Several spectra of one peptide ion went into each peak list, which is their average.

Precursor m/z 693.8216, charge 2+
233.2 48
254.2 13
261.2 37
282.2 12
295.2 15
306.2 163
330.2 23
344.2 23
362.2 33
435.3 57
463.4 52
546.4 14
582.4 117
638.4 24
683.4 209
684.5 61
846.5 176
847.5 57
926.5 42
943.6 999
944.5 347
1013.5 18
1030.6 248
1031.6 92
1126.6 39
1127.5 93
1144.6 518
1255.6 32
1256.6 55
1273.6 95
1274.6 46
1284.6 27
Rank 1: IENSPYTFEMR, probability 99%
Mods: none
Formula: C61H91N15O20S
Monoisotopic mass: 1385.6286 Da
Share of listed intensity explained: 93%
Backbone bonds with an ion: 9 of 10
Peak annotations: [(306.2, "y2+ +MR"), (435.3, "y3+ +E"), (582.4, "y4+ +F"), (683.4, "y5+ +T"), (846.5, "y6+ +Y"), (943.6, "y7+ +P"), (1030.6, "y8+ +S"), (1144.6, "y9+ +N"), (1273.6, "y10+ +E"), (926.5, "y7-NH3+"), (463.4, "y7-H2O++"), (1013.5, "y8-NH3+"), (1126.6, "y9-H2O+"), (1127.5, "y9-NH3+"), (1255.6, "y10-H2O+"), (1256.6, "y10-NH3+"), (684.5, "y5+ iso1"), (847.5, "y6+ iso1"), (944.5, "y7+ iso1"), (1031.6, "y8+ iso1"), (1274.6, "y10+ iso1")]

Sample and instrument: Sampled organism(s): Zea mays. Fragment ions were generated by HCD. Fragment tolerance: 0.5 m/z.